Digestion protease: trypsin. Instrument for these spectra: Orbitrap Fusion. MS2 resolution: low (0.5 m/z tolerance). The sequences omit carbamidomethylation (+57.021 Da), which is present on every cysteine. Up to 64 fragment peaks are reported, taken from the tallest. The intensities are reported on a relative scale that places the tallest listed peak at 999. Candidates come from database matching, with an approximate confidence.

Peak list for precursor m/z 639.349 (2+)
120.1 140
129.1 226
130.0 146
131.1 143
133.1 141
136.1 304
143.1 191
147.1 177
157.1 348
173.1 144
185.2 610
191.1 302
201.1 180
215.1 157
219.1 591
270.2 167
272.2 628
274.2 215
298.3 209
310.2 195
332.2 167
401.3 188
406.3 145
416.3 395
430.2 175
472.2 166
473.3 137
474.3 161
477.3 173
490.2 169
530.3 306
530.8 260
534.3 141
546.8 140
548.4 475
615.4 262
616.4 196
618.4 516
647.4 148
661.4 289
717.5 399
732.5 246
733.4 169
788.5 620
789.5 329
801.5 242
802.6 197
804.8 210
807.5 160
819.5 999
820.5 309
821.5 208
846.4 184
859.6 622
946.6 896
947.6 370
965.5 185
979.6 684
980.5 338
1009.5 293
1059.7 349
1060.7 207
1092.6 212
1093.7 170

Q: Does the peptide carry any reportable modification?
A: None to report.

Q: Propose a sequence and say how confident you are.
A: SMLSAAVSDIRK, probability 99%

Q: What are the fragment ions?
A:
- 946.6: y9
- 859.6: y8
- 788.5: y7
- 219.1: b2
- 618.4: y5
- 717.5: y6
- 416.3: y3
- 947.6: y9 13C
- 1059.7: y10
- 789.5: y7 13C
- 530.3: y10^2
- 191.1: a2
- 129.1: y1-18
- 1060.7: y10 13C
- 401.3: b4-18
- 201.1: b2-18
- 147.1: y1
- 430.2: y8^2
- 490.2: b5
- 332.2: b3
- 472.2: b5-18

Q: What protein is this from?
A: Elongation factor 2 (fusA, A9A4F5), residues 701 to 712.

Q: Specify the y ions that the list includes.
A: y1, y3, y5, y6, y7, y8, y9 and y10.

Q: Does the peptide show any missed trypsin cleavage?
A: Yes; the enzyme missed 1, after R11.